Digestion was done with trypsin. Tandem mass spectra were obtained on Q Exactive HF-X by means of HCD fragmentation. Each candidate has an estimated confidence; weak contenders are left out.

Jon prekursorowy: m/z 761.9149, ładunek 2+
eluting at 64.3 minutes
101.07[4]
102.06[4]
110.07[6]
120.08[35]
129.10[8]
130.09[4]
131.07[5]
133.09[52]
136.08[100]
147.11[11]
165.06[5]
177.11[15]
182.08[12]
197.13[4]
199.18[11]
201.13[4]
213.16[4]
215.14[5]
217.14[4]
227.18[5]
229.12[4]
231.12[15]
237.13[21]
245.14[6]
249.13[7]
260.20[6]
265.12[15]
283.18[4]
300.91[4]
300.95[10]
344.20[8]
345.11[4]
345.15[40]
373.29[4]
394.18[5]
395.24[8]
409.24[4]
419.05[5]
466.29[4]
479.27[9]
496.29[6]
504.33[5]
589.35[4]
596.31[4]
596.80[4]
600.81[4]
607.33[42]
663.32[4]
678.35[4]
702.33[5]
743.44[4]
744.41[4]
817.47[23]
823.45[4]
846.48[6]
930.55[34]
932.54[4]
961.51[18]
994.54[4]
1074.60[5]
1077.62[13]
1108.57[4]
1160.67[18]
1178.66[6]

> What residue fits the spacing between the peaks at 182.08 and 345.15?
Gap of 163.07 observed, consistent with residue mass 163.06 for tyrosine (Y).

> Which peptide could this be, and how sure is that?
DLIHQPLIFTYY
Posterior probability: 99%

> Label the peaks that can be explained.
immonium Y at 136.08, b5 at 607.33, y2 at 345.15, immonium F at 120.08, b8 at 930.55, b7 at 817.47, int TY-CO at 237.13, b10-H2O at 1160.67, int TY at 265.12, int FT-H2O at 231.12, b9 at 1077.62, y1 at 182.08, int LI-CO at 199.18, b4 at 479.27, int FT at 249.13, immonium H at 110.07, int LI at 227.18, b7++ at 409.24, a2 at 201.13, b2 at 229.12, immonium Q at 101.07

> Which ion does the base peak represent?
The signal at m/z 136.08 corresponds to immonium Y, namely the immonium ion of tyrosine.

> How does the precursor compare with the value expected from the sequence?
Against the calculated m/z of 761.9007, the error is +18.7 ppm.